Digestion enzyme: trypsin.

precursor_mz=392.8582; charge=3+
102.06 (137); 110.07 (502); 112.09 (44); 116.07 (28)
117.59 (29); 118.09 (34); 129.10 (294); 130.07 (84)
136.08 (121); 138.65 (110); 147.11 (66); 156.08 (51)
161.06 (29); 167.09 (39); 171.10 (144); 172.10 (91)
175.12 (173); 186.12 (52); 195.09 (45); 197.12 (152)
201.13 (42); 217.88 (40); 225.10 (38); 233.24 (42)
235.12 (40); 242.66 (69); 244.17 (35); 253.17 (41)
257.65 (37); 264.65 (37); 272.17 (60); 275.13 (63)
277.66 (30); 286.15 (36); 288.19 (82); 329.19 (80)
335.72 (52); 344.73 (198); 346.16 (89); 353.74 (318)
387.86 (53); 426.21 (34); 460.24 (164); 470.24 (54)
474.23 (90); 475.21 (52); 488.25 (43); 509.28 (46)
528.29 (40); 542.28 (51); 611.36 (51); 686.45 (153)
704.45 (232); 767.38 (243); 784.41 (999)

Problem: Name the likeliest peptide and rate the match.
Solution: HHAPVM(+15.99)ESPR [high, 98%]

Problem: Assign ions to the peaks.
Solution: 102.06 is imm E, 110.07 is imm H, 112.09 is imm R-NH3, 171.10 is y3-H2O(2+), 175.12 is y1, 272.17 is y2, 275.13 is b2, 346.16 is b3, 470.24 is y4-H2O, 488.25 is y4, 542.28 is b5

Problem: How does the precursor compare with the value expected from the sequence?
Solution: We calculate m/z 392.8575, so the error is +1.9 ppm.

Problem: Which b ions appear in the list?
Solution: b2, b3 and b5.

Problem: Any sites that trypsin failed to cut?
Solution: Count: 0.

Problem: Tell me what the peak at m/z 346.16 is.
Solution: The peak at m/z 346.16 belongs to b3, i.e. the first 3 residues (HHA), charge 1+.